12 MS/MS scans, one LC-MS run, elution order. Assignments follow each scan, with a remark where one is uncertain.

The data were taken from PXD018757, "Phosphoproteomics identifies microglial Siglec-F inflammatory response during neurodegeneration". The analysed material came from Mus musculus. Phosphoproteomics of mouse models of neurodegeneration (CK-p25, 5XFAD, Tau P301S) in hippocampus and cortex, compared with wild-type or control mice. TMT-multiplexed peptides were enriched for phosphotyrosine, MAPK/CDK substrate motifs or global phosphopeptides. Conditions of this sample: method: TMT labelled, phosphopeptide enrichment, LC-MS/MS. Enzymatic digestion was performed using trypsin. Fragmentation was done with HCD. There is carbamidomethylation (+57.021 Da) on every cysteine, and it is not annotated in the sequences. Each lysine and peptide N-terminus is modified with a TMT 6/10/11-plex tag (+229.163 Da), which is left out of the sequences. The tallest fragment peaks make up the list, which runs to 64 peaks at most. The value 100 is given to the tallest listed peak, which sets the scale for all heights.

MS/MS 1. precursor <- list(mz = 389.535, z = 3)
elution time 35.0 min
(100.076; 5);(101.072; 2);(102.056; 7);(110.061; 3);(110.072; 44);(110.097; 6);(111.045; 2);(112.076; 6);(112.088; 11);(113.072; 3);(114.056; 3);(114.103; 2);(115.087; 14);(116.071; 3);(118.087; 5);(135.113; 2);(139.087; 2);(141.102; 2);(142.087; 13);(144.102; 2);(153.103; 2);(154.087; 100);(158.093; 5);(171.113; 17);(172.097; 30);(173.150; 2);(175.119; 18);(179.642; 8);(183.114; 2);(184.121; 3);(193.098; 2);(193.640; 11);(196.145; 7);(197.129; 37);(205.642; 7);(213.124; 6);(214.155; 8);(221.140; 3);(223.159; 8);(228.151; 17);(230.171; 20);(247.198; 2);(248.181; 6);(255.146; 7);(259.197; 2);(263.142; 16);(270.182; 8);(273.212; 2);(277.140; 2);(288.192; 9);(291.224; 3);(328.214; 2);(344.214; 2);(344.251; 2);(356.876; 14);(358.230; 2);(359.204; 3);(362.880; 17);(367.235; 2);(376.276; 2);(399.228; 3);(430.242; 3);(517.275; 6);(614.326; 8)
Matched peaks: 175.119 is y1, 359.204 is y3, 430.242 is y4, 517.275 is y5, 614.326 is y6, 193.640 is b1(2+), 277.140 is b2(2+), 158.093 is y1-NH3, 255.146 is y2-NH3, 228.151 is b2-H3PO4(2+), 399.228 is b6-H3PO4(2+), 356.876 is p-H3PO4(3+), 112.088 is immonium R-NH3, 230.171 is whole tag
Proposed sequence: RS(ph)PSASPR (0.99)

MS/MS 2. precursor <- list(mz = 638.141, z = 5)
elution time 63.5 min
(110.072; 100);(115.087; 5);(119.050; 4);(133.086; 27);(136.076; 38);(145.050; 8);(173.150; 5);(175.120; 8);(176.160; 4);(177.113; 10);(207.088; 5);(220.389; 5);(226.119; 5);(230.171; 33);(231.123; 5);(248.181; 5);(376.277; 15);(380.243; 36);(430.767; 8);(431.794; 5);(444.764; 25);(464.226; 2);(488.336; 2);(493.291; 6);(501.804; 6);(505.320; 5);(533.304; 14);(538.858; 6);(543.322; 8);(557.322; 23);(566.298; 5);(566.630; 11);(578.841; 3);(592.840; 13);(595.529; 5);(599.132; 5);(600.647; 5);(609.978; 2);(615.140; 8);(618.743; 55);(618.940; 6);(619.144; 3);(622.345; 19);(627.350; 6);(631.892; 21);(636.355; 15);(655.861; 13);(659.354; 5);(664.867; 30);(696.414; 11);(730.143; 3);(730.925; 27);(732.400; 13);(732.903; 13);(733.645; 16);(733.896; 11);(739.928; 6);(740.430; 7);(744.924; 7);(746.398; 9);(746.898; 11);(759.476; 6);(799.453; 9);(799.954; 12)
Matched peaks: 376.277 is y1, 505.320 is y2, 431.794 is y3(2+), 488.336 is y4(2+), 538.858 is y5(2+), 631.892 is y7(2+), 696.414 is y8(2+), 759.476 is b3, 380.243 is b3(2+), 444.764 is b4(2+), 493.291 is b5(2+), 557.322 is b6(2+), 592.840 is b7(2+), 636.355 is b8(2+), 664.867 is b9(2+), 746.398 is b10(2+), 730.925 is y9-H3PO4(2+), 799.453 is y10-H3PO4(2+), 627.350 is b8-H2O(2+), 655.861 is b9-H2O(2+), 226.119 is internal-PQ, 110.072 is immonium H, 136.076 is immonium Y, 230.171 is whole tag, 746.898 is b10(2+)+i, 799.954 is y10-H3PO4(2+)+i
Proposed sequence: KGDEPQASGYHS(ph)EGETLKEK (0.90)

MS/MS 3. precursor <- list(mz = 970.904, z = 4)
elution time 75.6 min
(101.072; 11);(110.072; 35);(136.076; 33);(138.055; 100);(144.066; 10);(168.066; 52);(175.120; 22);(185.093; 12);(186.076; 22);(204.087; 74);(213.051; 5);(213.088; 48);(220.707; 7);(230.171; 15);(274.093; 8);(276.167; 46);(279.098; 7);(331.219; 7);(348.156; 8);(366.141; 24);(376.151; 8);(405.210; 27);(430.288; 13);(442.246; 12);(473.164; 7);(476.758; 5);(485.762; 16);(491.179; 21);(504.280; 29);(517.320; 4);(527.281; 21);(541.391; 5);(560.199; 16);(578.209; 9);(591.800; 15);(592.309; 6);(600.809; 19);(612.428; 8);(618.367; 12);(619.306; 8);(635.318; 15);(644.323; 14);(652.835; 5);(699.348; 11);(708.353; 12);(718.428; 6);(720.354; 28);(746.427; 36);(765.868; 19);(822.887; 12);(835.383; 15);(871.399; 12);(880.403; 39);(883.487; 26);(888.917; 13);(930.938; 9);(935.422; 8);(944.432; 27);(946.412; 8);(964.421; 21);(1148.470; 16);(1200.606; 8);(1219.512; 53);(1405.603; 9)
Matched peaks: 175.120 is y1, 276.167 is y2, 405.210 is y3, 504.280 is y4, 619.306 is y5, 720.354 is y6, 835.383 is y7, 964.421 is y8, 331.219 is b1, 430.288 is b2, 517.320 is b3, 618.367 is b4, 746.427 is b5, 883.487 is b6, 442.246 is b6(2+), 485.762 is b7(2+), 1200.606 is b9, 600.809 is b9(2+), 644.323 is b10(2+), 708.353 is b11(2+), 765.868 is b12(2+), 822.887 is b13(2+), 880.403 is b14(2+), 944.432 is b15(2+), 1148.470 is y10-H3PO4, 1219.512 is y11-H3PO4, 1405.603 is y13-H3PO4, 476.758 is b7-H2O(2+), 527.281 is b8-H2O(2+), 591.800 is b9-H2O(2+), 635.318 is b10-H2O(2+), 699.348 is b11-H2O(2+), 871.399 is b14-H2O(2+), 935.422 is b15-H2O(2+), 718.428 is a5, 946.412 is p-H3PO4(4+), 185.093 is internal-PD-CO, 213.088 is internal-PD, 279.098 is internal-DY, 376.151 is internal-PDY, 473.164 is internal-QDND, 491.179 is internal-PDYD, 578.209 is internal-PDYDS, 101.072 is immonium Q, 110.072 is immonium H, 136.076 is immonium Y, 230.171 is whole tag
Proposed sequence: TVSTQHSTESQDNDQPDYDSVAS(ph)DEDTDVETR (0.98)

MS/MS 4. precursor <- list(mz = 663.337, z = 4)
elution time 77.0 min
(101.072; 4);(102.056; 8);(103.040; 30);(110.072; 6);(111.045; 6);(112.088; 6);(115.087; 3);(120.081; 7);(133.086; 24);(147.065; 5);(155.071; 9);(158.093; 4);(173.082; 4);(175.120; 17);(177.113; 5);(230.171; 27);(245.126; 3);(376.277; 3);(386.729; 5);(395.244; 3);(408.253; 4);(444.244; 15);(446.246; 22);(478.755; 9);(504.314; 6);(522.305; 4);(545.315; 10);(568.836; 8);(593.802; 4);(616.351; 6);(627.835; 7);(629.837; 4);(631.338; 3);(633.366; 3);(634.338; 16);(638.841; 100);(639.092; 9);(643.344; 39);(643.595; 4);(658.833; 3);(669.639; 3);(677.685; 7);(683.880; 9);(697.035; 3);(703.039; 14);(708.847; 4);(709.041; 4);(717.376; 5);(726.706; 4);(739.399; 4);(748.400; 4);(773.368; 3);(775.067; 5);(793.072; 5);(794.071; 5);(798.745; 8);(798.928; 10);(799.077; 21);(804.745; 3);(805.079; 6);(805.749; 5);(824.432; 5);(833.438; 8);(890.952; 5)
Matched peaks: 175.120 is y1, 522.305 is y4, 504.314 is y6(2+), 568.836 is y7(2+), 683.880 is y9(2+), 748.400 is y10(2+), 798.928 is y11(2+), 446.246 is b2, 545.315 is b3, 616.351 is b4, 386.729 is b5(2+), 444.244 is b6(2+), 158.093 is y1-NH3, 245.126 is y2-NH3, 739.399 is y10-H2O(2+), 833.438 is y12-H3PO4(2+), 890.952 is y13-H3PO4(2+), 478.755 is b7-H3PO4(2+), 593.802 is b9-H3PO4(2+), 708.847 is b11-H3PO4(2+), 773.368 is b12-H3PO4(2+), 638.841 is p-H3PO4(4+), 658.833 is p-H2O(4+), 101.072 is immonium Q, 102.056 is immonium E, 112.088 is immonium R-NH3, 120.081 is immonium F, 230.171 is whole tag, 639.092 is p-H3PO4(4+)+i
Proposed sequence: TDVARDS(ph)TETEEQKFLSR (0.95)

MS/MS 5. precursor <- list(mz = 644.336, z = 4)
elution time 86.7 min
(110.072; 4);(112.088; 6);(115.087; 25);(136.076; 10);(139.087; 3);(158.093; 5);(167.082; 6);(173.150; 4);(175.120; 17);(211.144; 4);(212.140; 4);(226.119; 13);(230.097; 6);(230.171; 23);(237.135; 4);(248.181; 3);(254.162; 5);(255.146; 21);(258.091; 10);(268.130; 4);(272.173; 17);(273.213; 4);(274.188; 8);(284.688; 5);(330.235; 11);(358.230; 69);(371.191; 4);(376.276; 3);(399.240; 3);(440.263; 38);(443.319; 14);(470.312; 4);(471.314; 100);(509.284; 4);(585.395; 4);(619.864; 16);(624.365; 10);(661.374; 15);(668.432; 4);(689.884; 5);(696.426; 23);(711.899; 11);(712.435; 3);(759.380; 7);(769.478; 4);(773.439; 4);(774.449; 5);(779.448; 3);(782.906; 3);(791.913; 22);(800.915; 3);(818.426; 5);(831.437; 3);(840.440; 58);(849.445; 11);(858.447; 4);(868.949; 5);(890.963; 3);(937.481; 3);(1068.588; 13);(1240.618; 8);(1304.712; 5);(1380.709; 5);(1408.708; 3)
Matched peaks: 175.120 is y1, 272.173 is y2, 440.263 is y4, 358.230 is b1, 471.314 is b2, 696.426 is b4, 158.093 is y1-NH3, 254.162 is y2-H2O, 255.146 is y2-NH3, 509.284 is y5-H3PO4, 759.380 is y7-H3PO4, 858.447 is y8-H3PO4, 1068.588 is y10-H3PO4, 661.374 is y12-H3PO4(2+), 711.899 is y13-H3PO4(2+), 791.913 is y14-H3PO4(2+), 840.440 is y15-H3PO4(2+), 890.963 is y16-H3PO4(2+), 330.235 is a1, 443.319 is a2, 668.432 is a4, 211.144 is internal-LP, 226.119 is internal-PQ, 230.097 is internal-PC-CO, 258.091 is internal-PC, 112.088 is immonium R-NH3, 136.076 is immonium Y, 230.171 is whole tag
Proposed sequence: QLPQTPCTPRPLVSYS(ph)PAPR (0.65); alternatively QLPQTPCTPRPLVS(ph)YSPAPR (0.30)

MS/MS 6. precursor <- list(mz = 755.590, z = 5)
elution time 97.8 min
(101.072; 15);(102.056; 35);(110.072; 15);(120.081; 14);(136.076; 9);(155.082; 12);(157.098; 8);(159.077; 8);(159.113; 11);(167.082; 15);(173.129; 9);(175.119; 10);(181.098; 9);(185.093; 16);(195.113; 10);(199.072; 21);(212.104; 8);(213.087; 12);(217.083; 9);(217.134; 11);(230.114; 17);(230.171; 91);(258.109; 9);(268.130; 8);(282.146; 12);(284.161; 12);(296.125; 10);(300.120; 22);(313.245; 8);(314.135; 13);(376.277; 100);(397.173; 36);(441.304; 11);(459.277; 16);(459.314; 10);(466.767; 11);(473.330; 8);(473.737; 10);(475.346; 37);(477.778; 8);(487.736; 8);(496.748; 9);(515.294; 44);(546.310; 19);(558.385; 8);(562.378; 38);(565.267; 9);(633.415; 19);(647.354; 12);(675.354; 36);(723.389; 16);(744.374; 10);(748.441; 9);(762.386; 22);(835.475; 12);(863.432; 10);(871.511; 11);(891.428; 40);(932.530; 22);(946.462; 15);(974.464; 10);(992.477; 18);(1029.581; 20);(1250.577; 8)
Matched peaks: 376.277 is y1, 475.346 is y2, 562.378 is y3, 633.415 is y4, 748.441 is y5, 835.475 is y6, 932.530 is y7, 466.767 is y7(2+), 1029.581 is y8, 515.294 is y8(2+), 459.277 is b2, 546.310 is b3, 675.354 is b4, 762.386 is b5, 891.428 is b6, 992.477 is b7, 744.374 is b5-H2O, 974.464 is b7-H2O, 647.354 is a4, 863.432 is a6, 157.098 is internal-PS-CO, 159.077 is internal-AS, 167.082 is internal-PS-H2O, 185.093 is internal-PS, 195.113 is internal-PP, 199.072 is internal-SE-H2O, 212.104 is internal-TQ-H2O, 217.083 is internal-SE, 230.114 is internal-TQ, 258.109 is internal-QE, 282.146 is internal-PPS, 296.125 is internal-PSE-H2O, 300.120 is internal-PSD, 314.135 is internal-PSE, 397.173 is internal-PPSD, 441.304 is internal-TK-H2O, 459.314 is internal-TK, 558.385 is internal-VTK, 871.511 is internal-PSEVTK, 101.072 is immonium Q, 102.056 is immonium E, 120.081 is immonium F, 230.171 is whole tag
Proposed sequence: TQSESETQESLT(ph)PSEVTKPFPPSDASVK (0.45); alternatively TQSESETQES(ph)LTPSEVTKPFPPSDASVK (0.30); alternatively TQSESETQESLTPS(ph)EVTKPFPPSDASVK (0.15); alternatively TQSESETQESLTPSEVT(ph)KPFPPSDASVK (0.10)

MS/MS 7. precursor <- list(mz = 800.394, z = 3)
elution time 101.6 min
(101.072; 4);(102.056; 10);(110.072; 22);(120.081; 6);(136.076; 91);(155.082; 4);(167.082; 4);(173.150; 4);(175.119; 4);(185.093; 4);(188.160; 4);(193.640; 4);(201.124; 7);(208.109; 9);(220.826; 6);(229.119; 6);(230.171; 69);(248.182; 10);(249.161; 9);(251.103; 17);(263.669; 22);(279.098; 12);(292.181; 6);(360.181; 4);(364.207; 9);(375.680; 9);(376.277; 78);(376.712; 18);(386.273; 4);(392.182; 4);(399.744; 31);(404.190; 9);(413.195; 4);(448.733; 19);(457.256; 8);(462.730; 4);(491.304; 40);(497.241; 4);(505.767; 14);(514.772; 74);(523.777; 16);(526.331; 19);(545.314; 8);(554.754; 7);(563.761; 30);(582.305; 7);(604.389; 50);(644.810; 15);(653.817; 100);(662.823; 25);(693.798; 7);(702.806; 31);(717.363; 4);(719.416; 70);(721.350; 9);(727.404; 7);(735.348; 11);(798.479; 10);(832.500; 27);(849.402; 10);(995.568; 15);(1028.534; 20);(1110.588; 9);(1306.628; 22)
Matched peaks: 376.277 is y1, 491.304 is y2, 604.389 is y3, 719.416 is y4, 832.500 is y5, 995.568 is y6, 1110.588 is y7, 386.273 is b1, 193.640 is b1(2+), 413.195 is b6(2+), 462.730 is b7(2+), 563.761 is b9(2+), 702.806 is b11(2+), 526.331 is b3-H3PO4, 263.669 is b3-H3PO4(2+), 292.181 is b4-H3PO4(2+), 375.680 is b5-H2O(2+), 727.404 is b6-H3PO4, 364.207 is b6-H3PO4(2+), 404.190 is b6-H2O(2+), 457.256 is b8-H3PO4(2+), 497.241 is b8-H2O(2+), 1028.534 is b9-H3PO4, 514.772 is b9-H3PO4(2+), 554.754 is b9-H2O(2+), 1306.628 is b11-H3PO4, 653.817 is b11-H3PO4(2+), 693.798 is b11-H2O(2+), 735.348 is b12-H3PO4(2+), 849.402 is b14-H3PO4(2+), 201.124 is internal-LD-CO, 229.119 is internal-LD, 251.103 is internal-DY-CO, 279.098 is internal-DY, 392.182 is internal-DYL, 136.076 is immonium Y, 230.171 is whole tag
Proposed sequence: RAS(ph)GSGVSDYDYLDLDK (0.98)

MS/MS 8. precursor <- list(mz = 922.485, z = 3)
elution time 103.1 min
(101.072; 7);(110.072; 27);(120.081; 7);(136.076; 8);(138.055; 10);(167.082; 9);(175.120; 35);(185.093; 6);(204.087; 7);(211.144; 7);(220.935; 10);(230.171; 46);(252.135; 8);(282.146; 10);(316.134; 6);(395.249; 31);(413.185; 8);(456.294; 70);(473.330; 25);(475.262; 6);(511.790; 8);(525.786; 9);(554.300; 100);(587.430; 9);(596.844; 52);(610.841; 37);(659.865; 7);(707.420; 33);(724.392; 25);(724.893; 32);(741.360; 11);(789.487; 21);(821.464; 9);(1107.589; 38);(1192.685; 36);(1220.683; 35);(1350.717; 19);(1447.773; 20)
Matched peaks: 175.120 is y1, 456.294 is y4, 587.430 is b1, 789.487 is b3, 395.249 is b3(2+), 475.262 is b4(2+), 525.786 is b5(2+), 1107.589 is b6, 554.300 is b6(2+), 1220.683 is b7, 610.841 is b7(2+), 707.420 is y7-H3PO4, 821.464 is y8-H3PO4, 1350.717 is y13-H3PO4, 1447.773 is y14-H3PO4, 724.392 is y14-H3PO4(2+), 1192.685 is a7, 167.082 is internal-PS-H2O, 185.093 is internal-PS, 211.144 is internal-LP, 282.146 is internal-PPS, 316.134 is internal-PSM, 413.185 is internal-PPSM, 230.171 is whole tag, 724.893 is y14-H3PO4(2+)+i
Proposed sequence: KSDCTGLPPSMLTNPAT(ph)PLAR (0.99)

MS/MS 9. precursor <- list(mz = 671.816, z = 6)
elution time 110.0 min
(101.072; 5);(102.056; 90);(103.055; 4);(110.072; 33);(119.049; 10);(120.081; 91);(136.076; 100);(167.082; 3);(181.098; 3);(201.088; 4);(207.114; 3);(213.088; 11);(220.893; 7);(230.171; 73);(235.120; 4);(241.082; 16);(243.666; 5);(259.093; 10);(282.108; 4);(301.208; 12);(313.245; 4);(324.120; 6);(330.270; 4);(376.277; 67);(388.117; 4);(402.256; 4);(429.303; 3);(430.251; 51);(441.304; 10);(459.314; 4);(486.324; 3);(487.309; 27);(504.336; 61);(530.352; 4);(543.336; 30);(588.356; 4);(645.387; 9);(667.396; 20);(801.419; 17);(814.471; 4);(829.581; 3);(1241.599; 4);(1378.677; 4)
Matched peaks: 376.277 is y1, 504.336 is y2, 667.396 is y3, 814.471 is y4, 301.208 is b1, 430.251 is b2, 543.336 is b3, 801.419 is b5, 486.324 is y2-H2O, 487.309 is y2-NH3, 1378.677 is b10-CH4SO, 402.256 is a2, 201.088 is internal-AE, 235.120 is internal-HP, 241.082 is internal-EE-H2O, 259.093 is internal-EE, 429.303 is internal-KA, 441.304 is internal-TK-H2O, 459.314 is internal-TK, 530.352 is internal-TKA, 588.356 is internal-ETK, 101.072 is immonium Q, 102.056 is immonium E, 110.072 is immonium H, 120.081 is immonium F, 136.076 is immonium Y, 230.171 is whole tag
Proposed sequence: AELEEM(ox)EEVHPSDEEEEETKAES(ph)FYQK (0.50); alternatively AELEEM(ox)EEVHPS(ph)DEEEEETKAESFYQK (0.20); alternatively AELEEM(ox)EEVHPSDEEEEET(ph)KAESFYQK (0.15)

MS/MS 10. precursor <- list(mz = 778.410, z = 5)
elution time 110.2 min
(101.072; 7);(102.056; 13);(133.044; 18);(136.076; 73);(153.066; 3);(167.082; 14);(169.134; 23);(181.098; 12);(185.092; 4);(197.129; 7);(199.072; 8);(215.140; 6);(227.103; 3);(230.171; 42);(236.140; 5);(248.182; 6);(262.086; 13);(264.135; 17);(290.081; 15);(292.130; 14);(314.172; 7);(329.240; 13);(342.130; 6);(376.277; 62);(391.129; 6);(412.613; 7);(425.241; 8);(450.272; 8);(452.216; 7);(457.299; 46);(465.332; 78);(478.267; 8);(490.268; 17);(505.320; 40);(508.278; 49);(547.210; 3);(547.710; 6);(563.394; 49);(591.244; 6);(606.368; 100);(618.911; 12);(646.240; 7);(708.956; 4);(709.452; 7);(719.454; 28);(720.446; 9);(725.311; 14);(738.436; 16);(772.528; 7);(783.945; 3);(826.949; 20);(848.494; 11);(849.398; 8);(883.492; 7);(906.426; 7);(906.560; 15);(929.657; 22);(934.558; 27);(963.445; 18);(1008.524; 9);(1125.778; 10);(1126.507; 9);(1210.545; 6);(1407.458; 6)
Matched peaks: 376.277 is y1, 929.657 is y4, 465.332 is y4(2+), 1125.778 is y6, 563.394 is y6(2+), 708.956 is y8(2+), 329.240 is b1, 457.299 is b2, 738.436 is b5, 934.558 is b7, 618.911 is y7-NH3(2+), 906.560 is a7, 452.216 is internal-PPGAE, 478.267 is internal-PPSPV, 101.072 is immonium Q, 102.056 is immonium E, 136.076 is immonium Y, 230.171 is whole tag
Proposed sequence: VQPPSPVPPGAEAS(ph)DSSDDESLYQPVPVKK (0.20); alternatively VQPPSPVPPGAEASDS(ph)SDDESLYQPVPVKK (0.20); alternatively VQPPSPVPPGAEASDSS(ph)DDESLYQPVPVKK (0.20); alternatively VQPPSPVPPGAEASDSSDDES(ph)LYQPVPVKK (0.15); alternatively something else (0.25)

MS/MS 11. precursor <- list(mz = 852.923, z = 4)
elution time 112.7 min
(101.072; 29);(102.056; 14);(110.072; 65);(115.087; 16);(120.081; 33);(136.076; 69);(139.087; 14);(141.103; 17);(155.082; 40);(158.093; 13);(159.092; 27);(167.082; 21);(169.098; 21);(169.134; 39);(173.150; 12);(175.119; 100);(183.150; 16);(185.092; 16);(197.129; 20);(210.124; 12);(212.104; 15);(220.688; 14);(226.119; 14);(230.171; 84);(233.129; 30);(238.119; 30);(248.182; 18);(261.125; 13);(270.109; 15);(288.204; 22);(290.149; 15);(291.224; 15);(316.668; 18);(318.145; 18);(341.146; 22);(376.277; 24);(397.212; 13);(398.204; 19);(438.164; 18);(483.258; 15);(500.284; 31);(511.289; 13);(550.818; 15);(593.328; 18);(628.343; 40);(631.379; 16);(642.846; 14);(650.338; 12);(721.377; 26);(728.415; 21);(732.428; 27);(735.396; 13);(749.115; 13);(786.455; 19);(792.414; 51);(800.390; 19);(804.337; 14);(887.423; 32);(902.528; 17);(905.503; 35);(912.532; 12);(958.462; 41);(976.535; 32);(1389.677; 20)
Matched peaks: 175.119 is y1, 290.149 is y2, 500.284 is y4, 628.343 is y5, 800.390 is y7, 887.423 is y8, 958.462 is y9, 650.338 is b4, 721.377 is b5, 792.414 is b6, 905.503 is b7, 976.535 is b8, 158.093 is y1-NH3, 483.258 is y4-NH3, 728.415 is b6-CH4SO, 912.532 is b8-CH4SO, 318.145 is internal-GPY, 341.146 is internal-DQP, 398.204 is internal-PVSN, 511.289 is internal-PVSNL, 101.072 is immonium Q, 136.076 is immonium Y, 230.171 is whole tag
Proposed sequence: TM(ox)ATAALAAS(ph)PAPVSNLQGPYLASGDQPLDR (0.80); alternatively TM(ox)ATAALAASPAPVSNLQGPY(ph)LASGDQPLDR (0.10)

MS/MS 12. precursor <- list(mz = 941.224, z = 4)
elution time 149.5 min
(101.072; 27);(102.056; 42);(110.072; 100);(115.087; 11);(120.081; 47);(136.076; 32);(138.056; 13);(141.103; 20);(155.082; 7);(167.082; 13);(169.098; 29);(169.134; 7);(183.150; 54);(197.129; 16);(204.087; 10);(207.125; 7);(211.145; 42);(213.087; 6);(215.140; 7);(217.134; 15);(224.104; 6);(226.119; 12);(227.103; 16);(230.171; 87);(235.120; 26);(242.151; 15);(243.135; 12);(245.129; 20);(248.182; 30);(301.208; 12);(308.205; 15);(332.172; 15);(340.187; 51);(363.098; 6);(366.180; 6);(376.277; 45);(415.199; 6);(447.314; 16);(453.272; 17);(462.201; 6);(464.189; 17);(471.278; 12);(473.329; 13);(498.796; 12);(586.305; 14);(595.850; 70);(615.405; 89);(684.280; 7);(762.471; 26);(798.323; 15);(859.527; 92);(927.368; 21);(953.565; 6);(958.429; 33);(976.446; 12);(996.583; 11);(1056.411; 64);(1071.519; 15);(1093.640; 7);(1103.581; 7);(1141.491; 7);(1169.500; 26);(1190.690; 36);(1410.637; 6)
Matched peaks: 376.277 is y1, 447.314 is y2, 615.405 is y4, 308.205 is y4(2+), 762.471 is y5, 859.527 is y6, 996.583 is y7, 498.796 is y7(2+), 1093.640 is y8, 1190.690 is y9, 595.850 is y9(2+), 301.208 is b1, 684.280 is b4, 798.323 is b5, 927.368 is b6, 1056.411 is b7, 1169.500 is b8, 1410.637 is b10, 471.278 is b3-H3PO4, 586.305 is b4-H3PO4, 958.429 is b7-H3PO4, 1071.519 is b8-H3PO4, 141.103 is internal-PA-CO, 169.098 is internal-PA, 183.150 is internal-PL-CO, 207.125 is internal-PH-CO, 211.145 is internal-PL, 215.140 is internal-EL-CO, 217.134 is internal-FP-CO, 235.120 is internal-PH, 242.151 is internal-LQ, 243.135 is internal-EL, 245.129 is internal-FP, 332.172 is internal-PPH, 340.187 is internal-PLE, 363.098 is internal-CSD, 453.272 is internal-PLEL, 101.072 is immonium Q, 102.056 is immonium E, 110.072 is immonium H, 120.081 is immonium F, 230.171 is whole tag
Proposed sequence: AS(ph)TDNEELLQFPLELCSDSLPPHPFPAAK (0.65); alternatively AST(ph)DNEELLQFPLELCSDSLPPHPFPAAK (0.30)